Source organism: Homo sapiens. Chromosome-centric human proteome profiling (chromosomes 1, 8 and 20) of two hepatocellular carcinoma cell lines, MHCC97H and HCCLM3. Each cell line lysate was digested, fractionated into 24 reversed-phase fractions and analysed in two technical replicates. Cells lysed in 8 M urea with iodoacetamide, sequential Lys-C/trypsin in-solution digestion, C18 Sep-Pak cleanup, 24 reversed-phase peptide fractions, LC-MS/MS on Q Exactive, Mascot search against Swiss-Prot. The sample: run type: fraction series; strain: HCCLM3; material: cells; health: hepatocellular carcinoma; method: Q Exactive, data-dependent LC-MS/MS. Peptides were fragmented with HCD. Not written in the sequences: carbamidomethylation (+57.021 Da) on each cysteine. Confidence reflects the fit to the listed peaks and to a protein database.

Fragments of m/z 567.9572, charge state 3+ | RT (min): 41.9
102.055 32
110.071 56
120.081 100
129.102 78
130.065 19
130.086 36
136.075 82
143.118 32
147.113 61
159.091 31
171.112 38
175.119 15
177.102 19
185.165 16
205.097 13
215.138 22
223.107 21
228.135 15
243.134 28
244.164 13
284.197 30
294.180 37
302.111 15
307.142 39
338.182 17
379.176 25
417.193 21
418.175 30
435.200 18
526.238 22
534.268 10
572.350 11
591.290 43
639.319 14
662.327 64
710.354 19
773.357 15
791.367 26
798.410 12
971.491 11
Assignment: VALVDWNLEAGVQCK, very high, 99%
Error: -3.4 ppm
Protein: 15-hydroxyprostaglandin dehydrogenase [NAD(+)] (HPGD, P15428)
Stretches of unproven order: V1-A2, V4-N7
Peak identities:
102.06  imm E
129.10  y1-H2O
130.09  y1-NH3
143.12  a2
147.11  y1
159.09  imm W
171.11  b2
215.14  int. LE-CO
228.14  int. NL
243.13  int. LE
284.20  b3
302.11  int. DW
307.14  y2
417.19  y3-H2O
418.18  y3-NH3
435.20  y3
534.27  y4
591.29  y5
662.33  y6
773.36  y7-H2O
791.37  y7
798.41  b7